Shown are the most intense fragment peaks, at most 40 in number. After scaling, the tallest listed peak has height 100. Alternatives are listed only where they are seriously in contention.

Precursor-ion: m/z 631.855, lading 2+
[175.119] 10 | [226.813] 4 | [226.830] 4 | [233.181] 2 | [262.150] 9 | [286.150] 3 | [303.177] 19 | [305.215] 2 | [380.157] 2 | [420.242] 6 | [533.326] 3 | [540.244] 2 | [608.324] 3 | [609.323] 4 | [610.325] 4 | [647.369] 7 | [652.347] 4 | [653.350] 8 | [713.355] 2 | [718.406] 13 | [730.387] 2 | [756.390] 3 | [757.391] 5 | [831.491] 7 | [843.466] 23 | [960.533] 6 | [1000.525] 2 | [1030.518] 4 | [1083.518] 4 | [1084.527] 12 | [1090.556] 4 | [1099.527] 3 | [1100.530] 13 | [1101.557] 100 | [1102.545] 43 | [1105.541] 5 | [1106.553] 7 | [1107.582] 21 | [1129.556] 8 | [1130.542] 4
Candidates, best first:
1. [TMTpro]-DLNAIEQR 99%
Calculated monoisotopic mass: 1261.6951 Da; Explained intensity: 26%; Cleavages seen: 7 of 7; Protein: DNA mismatch repair protein MutS (mutS, Q6MLQ3); Residues: 289-296
Fragment annotation: 175.119 -> y1 +R | 303.177 -> y2 +Q | 730.387 -> y6 | 843.466 -> y7 +L | 420.242 -> b1 +[TMTpro]-D | 533.326 -> b2 +L | 647.369 -> b3 +N | 718.406 -> b4 +A | 831.491 -> b5 +I | 960.533 -> b6 +E | 286.150 -> y2-NH3 | 713.355 -> y6-NH3 | 305.215 -> whole tag

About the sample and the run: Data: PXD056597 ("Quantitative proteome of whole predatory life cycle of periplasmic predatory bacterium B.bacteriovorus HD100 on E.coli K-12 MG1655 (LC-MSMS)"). The biological material was derived from Bdellovibrio bacteriovorus HD100. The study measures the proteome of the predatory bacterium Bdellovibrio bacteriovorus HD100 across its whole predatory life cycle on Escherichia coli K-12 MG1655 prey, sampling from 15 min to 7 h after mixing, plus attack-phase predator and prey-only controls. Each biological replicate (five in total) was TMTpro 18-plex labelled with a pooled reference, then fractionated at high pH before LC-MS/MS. The proteins were cleaved with trypsin. Run on Orbitrap Fusion Lumos.